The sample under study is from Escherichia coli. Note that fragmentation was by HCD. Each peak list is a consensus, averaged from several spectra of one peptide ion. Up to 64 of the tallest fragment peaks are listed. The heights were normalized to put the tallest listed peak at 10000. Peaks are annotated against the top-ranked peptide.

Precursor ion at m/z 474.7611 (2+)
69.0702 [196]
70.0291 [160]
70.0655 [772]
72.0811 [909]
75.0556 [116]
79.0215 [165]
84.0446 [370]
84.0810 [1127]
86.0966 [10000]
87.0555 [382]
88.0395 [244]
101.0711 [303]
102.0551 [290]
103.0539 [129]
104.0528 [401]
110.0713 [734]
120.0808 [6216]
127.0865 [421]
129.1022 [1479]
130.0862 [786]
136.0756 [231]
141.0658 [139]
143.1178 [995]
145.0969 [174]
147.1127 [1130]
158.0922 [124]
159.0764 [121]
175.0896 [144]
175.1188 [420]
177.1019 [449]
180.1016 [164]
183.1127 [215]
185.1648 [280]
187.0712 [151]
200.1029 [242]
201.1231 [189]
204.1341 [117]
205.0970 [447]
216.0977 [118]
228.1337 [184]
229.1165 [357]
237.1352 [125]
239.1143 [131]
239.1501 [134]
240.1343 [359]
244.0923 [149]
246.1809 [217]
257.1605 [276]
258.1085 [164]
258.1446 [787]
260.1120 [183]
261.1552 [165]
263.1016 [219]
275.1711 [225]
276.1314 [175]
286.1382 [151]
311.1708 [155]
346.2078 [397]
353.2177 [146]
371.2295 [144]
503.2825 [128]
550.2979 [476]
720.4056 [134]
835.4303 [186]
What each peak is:
immonium Q-NH3 84.04
immonium K-NH3 84.08
immonium L/I 86.10
immonium Q 101.07
immonium F 120.08
y1-H2O 129.10
y1-NH3 130.09
y1 147.11
internal-GF-CO 177.10
internal-AQ 200.10
a2 201.12
internal-GF 205.10
internal-GIG 228.13
b2 229.12
y2-H2O 257.16
a3 258.14
y2 275.17
internal-GFA 276.13
b3 286.14
y3 346.21
y5 550.30
y7 720.41
y8 835.43
Top candidate: LN[Deamidated]GIGFAQK (0.99)
Mods: deamidation on N2
Elemental formula: C43H69N11O13
Monoisotopic mass: 947.5076 Da
Cleavages seen: 7 of 8
Protein match: Regulatory ATPase RavA (ravA, P31473)
Order not fixed by the main ion series: G5-F6